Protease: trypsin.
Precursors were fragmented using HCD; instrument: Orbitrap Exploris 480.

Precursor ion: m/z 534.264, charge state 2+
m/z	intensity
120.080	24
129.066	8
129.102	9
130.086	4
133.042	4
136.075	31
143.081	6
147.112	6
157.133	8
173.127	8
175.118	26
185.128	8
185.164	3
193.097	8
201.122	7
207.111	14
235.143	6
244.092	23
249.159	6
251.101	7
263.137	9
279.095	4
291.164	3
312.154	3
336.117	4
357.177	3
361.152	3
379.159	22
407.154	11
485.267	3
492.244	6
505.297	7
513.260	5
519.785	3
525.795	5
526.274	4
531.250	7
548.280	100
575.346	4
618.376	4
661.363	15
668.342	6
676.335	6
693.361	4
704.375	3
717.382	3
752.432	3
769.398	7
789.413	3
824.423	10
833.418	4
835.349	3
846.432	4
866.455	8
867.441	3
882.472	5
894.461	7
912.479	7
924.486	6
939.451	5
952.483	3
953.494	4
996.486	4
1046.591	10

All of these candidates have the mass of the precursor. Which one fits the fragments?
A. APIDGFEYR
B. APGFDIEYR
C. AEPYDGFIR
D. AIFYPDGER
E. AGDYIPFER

Option E: AGDYIPFER. Matched b and y ions by option: 2 for A, 2 for B, 3 for C, 3 for D and 8 for E.

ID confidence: almost certain
What each peak is:
y4: 548.280
imm(Y): 136.075
y1: 175.118
imm(F): 120.080
b3: 244.092
a4: 379.159
y5: 661.363
b4: 407.154
y6: 824.423
b2: 129.066
internal DY-CO: 251.101
y4-NH3: 531.250
y7: 939.451
internal GDY: 336.117
internal DY: 279.095